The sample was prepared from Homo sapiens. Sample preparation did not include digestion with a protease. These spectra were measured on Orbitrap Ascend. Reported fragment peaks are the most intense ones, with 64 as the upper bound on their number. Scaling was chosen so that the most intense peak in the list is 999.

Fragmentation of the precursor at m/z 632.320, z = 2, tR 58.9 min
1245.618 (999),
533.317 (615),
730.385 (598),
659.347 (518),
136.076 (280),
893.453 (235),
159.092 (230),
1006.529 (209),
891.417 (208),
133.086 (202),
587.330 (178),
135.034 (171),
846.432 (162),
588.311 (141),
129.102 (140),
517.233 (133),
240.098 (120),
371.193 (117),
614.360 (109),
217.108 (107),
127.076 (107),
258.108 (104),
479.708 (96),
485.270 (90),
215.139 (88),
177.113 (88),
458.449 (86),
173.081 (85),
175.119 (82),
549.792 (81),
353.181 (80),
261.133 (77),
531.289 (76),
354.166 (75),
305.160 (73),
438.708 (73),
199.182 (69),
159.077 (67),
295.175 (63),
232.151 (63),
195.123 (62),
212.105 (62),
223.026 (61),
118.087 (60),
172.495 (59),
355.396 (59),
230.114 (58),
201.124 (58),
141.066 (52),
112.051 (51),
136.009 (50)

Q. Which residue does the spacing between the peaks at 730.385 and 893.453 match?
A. Difference 163.068, in line with tyrosine (Y) (residue mass 163.063).

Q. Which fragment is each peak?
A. y4 at 531.289 | y5 at 588.311 | y6 at 659.347 | y7 at 730.385 | y8 at 893.453 | y9 at 1006.529 | b2 at 258.108 | b3 at 371.193 | b2-H2O at 240.098 | b3-H2O at 353.181 | b3-NH3 at 354.166 | b4-NH3 at 517.233 | a2 at 230.114 | imm(Y) at 136.076

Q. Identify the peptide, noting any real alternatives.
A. QELYAAGENRL [99%]

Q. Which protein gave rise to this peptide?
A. Annexin A11 (ANXA11, P50995), residues 362 to 372.